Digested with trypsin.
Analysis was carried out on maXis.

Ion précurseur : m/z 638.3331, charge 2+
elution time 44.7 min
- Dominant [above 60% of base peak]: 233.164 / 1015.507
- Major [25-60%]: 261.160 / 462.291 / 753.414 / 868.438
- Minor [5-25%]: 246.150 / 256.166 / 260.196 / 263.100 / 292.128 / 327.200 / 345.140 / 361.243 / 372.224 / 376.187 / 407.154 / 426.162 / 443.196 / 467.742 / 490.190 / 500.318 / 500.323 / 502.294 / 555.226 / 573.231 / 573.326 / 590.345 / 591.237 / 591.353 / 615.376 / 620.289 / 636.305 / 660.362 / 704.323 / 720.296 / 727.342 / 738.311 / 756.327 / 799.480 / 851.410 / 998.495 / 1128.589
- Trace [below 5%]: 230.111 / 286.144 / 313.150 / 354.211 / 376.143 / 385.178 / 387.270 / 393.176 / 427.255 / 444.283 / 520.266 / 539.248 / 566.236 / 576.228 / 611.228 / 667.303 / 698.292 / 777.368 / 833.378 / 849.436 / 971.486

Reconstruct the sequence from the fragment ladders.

Charge 2+ and m/z 638.3331 put the neutral mass of the precursor at 1274.652 Da.

Here is the y series, read from the C-terminus and starting from water plus a proton (19.018):
y2 260.196: +241.178 = a gap consistent with K + L/I
y3 361.243: +101.047 = T
y4 462.291: +101.048 = T
y5 590.345: +128.054 = Q
y6 753.414: +163.069 = Y
y7 868.438: +115.024 = D
y8 1015.507: +147.069 = F
y9 1128.589: +113.082 = L/I
Beyond the last y ion, up to the whole peptide (MH+): 147.07 = F

From these steps alone: FLFDYQTT<gap 241.178>. Mass does not tell L from I, so L stands for either.

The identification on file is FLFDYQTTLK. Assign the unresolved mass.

The gap of 241.178 is LK, calculated 241.179.
Total: 1274.655 Da calculated, 1274.652 Da from the precursor.

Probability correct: 99%
Labelled peaks:
- 230.111: int(QT)
- 233.164: a_2
- 260.196: y_2
- 261.160: b_2
- 263.100: int(FD)
- 292.128: int(YQ)
- 361.243: y_3
- 376.187: int(LFD)
- 393.176: int(YQT)
- 407.154: int(DYQ)
- 426.162: int(FDY)
- 444.283: y_4-H2O
- 462.291: y_4
- 539.248: int(LFDY)
- 573.326: y_5-NH3
- 590.345: y_5
- 753.414: y_6
- 851.410: y_7-NH3
- 868.438: y_7
- 1015.507: y_8
- 1128.589: y_9